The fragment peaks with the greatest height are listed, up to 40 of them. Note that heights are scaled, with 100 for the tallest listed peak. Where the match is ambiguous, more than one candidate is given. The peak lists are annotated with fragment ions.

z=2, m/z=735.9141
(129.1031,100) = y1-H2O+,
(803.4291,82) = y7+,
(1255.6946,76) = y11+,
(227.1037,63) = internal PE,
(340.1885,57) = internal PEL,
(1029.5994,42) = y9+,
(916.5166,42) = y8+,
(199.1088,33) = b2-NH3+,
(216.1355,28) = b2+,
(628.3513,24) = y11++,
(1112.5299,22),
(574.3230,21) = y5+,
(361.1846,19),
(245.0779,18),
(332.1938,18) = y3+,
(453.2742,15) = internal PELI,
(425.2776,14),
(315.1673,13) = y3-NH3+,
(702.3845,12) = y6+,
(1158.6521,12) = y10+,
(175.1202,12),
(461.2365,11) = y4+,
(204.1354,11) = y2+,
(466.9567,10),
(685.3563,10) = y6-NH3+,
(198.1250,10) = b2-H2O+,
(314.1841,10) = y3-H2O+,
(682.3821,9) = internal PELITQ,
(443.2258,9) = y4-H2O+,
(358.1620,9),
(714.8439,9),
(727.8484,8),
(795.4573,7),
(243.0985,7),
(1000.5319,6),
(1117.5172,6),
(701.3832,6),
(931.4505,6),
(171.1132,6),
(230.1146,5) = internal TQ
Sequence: SKPELITQLEQGK
Conf.: very high, 99%
Elemental formula: C64H111N17O22; Calculated mass: 1469.8090 Da; Backbone bonds with an ion: 10 of 12; Protein: Zinc finger protein 133 (ZNF133, P52736); Location: 45-57; Order taken from the database: S1-K2, G12-K13

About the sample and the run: The biological source of the sample is Homo sapiens. The spectra were recorded with HCD fragmentation.